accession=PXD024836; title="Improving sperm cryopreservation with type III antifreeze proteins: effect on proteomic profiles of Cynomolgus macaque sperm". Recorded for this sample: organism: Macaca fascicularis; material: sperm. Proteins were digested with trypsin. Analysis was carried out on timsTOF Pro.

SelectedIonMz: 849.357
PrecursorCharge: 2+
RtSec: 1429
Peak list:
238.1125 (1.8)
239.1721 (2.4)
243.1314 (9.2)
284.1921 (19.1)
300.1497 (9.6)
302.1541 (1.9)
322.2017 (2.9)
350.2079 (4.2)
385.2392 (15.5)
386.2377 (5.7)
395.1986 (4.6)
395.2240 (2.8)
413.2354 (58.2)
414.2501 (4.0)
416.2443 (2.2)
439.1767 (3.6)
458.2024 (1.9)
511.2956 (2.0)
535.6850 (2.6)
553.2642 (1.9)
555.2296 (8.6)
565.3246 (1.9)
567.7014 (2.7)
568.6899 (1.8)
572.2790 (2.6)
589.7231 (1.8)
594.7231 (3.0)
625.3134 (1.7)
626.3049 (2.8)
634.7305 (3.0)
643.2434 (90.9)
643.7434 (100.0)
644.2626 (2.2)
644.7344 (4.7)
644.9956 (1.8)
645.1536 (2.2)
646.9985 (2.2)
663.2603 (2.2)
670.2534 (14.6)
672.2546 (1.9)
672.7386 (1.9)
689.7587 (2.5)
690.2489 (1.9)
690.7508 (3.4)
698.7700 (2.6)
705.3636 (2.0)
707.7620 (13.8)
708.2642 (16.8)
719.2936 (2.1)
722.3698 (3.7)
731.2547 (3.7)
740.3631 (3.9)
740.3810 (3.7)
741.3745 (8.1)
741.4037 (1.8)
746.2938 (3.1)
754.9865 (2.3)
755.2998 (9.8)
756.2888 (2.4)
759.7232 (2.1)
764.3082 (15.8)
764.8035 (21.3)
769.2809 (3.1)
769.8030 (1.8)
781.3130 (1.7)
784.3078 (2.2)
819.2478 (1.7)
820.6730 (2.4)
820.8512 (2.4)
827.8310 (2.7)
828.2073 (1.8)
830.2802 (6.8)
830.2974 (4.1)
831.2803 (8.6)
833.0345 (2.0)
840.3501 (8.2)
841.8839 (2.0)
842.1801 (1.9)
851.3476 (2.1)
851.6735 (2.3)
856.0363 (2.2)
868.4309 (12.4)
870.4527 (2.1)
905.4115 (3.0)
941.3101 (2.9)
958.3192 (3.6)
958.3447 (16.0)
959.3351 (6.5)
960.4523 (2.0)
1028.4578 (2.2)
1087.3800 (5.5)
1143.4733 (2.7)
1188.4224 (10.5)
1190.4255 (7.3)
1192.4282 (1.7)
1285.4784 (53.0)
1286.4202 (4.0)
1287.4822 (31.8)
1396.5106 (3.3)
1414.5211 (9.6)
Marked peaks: y3 +GYR 395.1986, y4 +C[+57.0215] 555.2296, y5 +D 670.2534, y6 +C[+57.0215] 830.2974, y7 +Q 958.3447, y8 +E 1087.3800, y9 +T 1188.4224, y9++ 594.7231, y10 +P 1285.4784, y10++ 643.2434, y11 +E 1414.5211, y11++ 707.7620, y12++ +L 764.3082, y13++ +I 820.8512, b3 +GIL 284.1921, b4 +E 413.2354, b7 +PTE 740.3810, b8 +Q 868.4309, b9 +C[+57.0215] 1028.4578, b10 +D 1143.4733, y7-NH3 941.3101, y8-NH3++ 535.6850, y10-NH3++ 634.7305, y11-H2O 1396.5106, y11-H2O++ 698.7700, y12-H2O++ 755.2998, b4-H2O 395.2240, b7-H2O 722.3698, a4 385.2392, precursor-H2O++ 840.3501, int. LE 243.1314, int. PTEQC[+57.0215]D 731.2547, y10++ 13C 643.7434, y11++ 13C 708.2642, y12++ 13C 764.8035
Proposed sequence: GILEPTEQC[+57.0215]DC[+57.0215]GYR (high)
PTMs: carbamidomethylation on C9 and carbamidomethylation on C11
Molecular formula: C69H108N20O26S2
Calculated monoisotopic mass: 1696.7185 Da
Share of listed intensity explained: 72%
Neutral mass: 1696.699 Da
Cleavage: one end was not made by the enzyme